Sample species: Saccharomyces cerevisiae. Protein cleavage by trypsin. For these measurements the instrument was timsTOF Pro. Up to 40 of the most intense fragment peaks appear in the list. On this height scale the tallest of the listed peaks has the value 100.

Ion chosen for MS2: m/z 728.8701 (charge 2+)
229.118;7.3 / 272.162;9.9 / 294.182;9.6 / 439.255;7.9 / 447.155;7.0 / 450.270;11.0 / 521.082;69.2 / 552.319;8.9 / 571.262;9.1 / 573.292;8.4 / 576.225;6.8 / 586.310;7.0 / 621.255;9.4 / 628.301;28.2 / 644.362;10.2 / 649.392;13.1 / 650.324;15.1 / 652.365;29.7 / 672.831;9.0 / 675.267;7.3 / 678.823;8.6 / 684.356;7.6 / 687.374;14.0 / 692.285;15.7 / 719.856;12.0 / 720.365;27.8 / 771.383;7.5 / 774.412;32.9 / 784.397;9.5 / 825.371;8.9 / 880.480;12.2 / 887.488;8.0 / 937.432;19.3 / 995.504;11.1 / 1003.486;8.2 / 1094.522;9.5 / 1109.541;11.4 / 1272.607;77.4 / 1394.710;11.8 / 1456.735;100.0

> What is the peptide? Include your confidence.
1) LAYNDDITTGVFK (prob. 99%)

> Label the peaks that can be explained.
[(294.182, "y2"), (450.270, "y4"), (628.301, "y11-NH3++"), (652.365, "y6"), (675.267, "b6-NH3"), (692.285, "b6"), (719.856, "parent-H2O++"), (720.365, "parent-NH3++"), (880.480, "y8"), (995.504, "y9"), (1109.541, "y10"), (1272.607, "y11"), (1456.735, "parent")]

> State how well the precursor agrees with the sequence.
Calculated m/z: 728.8696; error: +0.7 ppm.